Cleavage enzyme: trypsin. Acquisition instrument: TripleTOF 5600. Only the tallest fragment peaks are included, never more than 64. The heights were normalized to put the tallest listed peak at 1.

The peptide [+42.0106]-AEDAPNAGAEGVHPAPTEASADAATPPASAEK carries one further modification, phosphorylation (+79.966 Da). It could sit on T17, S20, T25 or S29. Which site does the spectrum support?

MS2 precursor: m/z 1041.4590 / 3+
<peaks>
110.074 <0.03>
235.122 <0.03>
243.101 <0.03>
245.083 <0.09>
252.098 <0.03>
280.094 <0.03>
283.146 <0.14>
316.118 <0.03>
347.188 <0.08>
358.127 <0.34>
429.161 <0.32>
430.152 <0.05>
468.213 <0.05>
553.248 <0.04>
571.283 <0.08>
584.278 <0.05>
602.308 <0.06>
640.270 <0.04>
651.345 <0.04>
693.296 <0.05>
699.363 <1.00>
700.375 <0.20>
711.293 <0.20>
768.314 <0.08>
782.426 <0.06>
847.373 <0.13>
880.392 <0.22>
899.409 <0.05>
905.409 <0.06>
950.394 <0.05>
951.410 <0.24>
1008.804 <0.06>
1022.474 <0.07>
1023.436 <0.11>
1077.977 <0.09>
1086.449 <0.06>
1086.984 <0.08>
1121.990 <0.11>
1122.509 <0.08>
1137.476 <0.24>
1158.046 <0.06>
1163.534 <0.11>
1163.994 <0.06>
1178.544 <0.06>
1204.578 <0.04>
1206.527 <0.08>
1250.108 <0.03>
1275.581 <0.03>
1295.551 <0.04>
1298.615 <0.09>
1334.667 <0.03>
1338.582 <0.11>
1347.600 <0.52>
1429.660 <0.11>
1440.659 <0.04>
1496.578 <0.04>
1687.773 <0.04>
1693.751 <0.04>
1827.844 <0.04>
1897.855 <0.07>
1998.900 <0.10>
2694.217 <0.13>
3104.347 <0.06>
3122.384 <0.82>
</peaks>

The site that agrees with y6 at 602.308 and y7 at 699.363 is T25 and not S29. Fits T25, not S20: y8 at 880.392, y9 at 951.410 and y11 at 1137.476. Modification at T25 explains y8 at 880.392, y9 at 951.410 and y11 at 1137.476; modification at T17 does not. The modification lies on T25, hence [+42.0106]-AEDAPNAGAEGVHPAPTEASADAAT[+79.9663]PPASAEK.

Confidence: 0.99
Fragment annotation: 110.074 is immonium H, 243.101 is b2, 347.188 is y3, 358.127 is b3, 429.161 is b4, 602.308 is y6, 640.270 is b6, 693.296 is b7-H2O, 699.363 is y7, 711.293 is b7, 768.314 is b8, 847.373 is y17(2+), 880.392 is y8, 905.409 is b19-H2O(2+), 950.394 is b10-H2O, 951.410 is y9, 1008.804 is p-H3PO4(3+), 1022.474 is y10, 1077.977 is y22(2+), 1121.990 is b24(2+), 1137.476 is y11, 1163.534 is b25-H3PO4(2+), 1206.527 is y25(2+), 1250.108 is y27-H3PO4(2+), 1295.551 is y13, 1298.615 is y28-H3PO4(2+), 1338.582 is y28-H2O(2+), 1347.600 is y28(2+), 1429.660 is b15, 1440.659 is y30(2+), 1693.751 is y17, 1827.844 is b19, 1897.855 is b20-NH3, 1998.900 is y20, 2694.217 is y28